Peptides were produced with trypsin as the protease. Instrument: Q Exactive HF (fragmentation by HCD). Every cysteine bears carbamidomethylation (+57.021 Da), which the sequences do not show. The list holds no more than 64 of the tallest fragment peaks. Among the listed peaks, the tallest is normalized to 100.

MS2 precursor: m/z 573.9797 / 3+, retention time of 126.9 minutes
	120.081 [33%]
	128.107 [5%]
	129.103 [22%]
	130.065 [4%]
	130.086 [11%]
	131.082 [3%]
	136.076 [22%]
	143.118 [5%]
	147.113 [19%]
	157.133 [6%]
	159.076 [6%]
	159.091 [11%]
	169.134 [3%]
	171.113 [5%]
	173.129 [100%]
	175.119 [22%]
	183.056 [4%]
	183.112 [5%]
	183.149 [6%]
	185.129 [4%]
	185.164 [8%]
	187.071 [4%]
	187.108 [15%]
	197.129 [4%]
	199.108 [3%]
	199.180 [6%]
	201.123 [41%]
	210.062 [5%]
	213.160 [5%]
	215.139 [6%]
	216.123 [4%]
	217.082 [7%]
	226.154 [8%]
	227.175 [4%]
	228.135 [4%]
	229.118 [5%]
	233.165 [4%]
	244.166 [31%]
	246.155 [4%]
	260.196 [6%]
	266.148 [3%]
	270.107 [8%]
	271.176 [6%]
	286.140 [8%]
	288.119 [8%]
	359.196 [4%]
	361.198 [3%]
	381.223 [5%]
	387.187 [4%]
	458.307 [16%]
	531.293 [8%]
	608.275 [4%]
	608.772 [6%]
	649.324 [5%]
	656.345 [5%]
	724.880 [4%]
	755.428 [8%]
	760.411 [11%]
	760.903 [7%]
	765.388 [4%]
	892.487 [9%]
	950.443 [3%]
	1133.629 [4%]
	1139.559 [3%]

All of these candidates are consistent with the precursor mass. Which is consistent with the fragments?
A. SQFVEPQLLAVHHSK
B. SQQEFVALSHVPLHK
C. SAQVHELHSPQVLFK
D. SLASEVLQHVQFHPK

The answer is D, SLASEVLQHVQFHPK. Matches (b and y ions) = 1 for A, 1 for B, 3 for C and 11 for D.

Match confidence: 0.99
Marked peaks:
120.081	imm(F)
129.103	y1-H2O+
130.086	y1-NH3+
131.082	int(AS-CO)
147.113	y1+
157.133	int(LA-CO)
159.076	int(AS)
173.129	a2+
183.112	b2-H2O+
185.129	int(LA)
185.164	int(VL-CO)
201.123	b2+
213.160	int(VL)
217.082	int(SE)
226.154	y2-H2O+
228.135	int(VQ)
229.118	int(EV)
244.166	y2+
270.107	int(ASE-H2O)
288.119	int(ASE)
359.196	b4+
381.223	y3+
387.187	int(ASEV)
656.345	y5+
724.880	y12++
755.428	y6+
760.411	y13++
892.487	y7+
1133.629	y9+